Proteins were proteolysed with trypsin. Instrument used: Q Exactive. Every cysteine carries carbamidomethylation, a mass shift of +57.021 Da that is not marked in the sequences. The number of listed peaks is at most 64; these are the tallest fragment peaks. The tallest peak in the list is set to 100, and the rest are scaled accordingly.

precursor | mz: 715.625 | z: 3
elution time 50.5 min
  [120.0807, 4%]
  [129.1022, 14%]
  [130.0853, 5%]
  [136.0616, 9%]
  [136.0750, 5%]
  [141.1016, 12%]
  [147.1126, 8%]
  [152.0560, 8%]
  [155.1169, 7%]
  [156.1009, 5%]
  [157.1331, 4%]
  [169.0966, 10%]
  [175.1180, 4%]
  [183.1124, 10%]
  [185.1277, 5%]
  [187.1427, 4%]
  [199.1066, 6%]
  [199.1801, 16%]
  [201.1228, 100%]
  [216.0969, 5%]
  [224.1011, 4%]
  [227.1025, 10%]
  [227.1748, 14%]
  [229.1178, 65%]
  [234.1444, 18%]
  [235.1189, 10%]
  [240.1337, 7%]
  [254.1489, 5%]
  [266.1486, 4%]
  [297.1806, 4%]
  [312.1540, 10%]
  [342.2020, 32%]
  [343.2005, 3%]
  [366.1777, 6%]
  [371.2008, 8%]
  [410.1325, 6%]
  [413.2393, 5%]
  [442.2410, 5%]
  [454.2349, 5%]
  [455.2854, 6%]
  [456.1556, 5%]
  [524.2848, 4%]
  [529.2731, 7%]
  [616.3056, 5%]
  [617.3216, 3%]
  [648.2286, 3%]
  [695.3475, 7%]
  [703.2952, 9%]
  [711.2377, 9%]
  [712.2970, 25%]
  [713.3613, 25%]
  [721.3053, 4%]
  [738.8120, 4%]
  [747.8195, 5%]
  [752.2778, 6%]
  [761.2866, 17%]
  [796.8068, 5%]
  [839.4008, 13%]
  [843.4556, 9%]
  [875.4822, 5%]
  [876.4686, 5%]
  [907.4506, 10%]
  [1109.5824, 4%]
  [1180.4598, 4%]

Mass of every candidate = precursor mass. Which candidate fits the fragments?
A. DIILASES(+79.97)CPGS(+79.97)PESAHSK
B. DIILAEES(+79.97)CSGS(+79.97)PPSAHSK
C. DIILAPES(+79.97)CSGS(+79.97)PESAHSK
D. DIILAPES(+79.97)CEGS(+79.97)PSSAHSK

D

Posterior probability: 99%
Annotated peaks: {"y1-H2O": 129.10, "y1-NH3": 130.09, "int AP-CO": 141.10, "y1": 147.11, "int LA-CO": 157.13, "int AP": 169.10, "int LA": 185.13, "int PE-CO": 199.11, "int II-CO": 199.18, "a2": 201.12, "int PE": 227.10, "int II": 227.17, "b2": 229.12, "y2": 234.14, "b3": 342.20, "y3": 371.20, "y4": 442.24, "b4": 455.29, "y5": 529.27, "y6": 616.31, "y7-H2O": 695.35, "y7": 713.36, "y14-H3PO4^2+": 761.29, "y15-H3PO4^2+": 796.81, "y9-H3PO4": 839.40}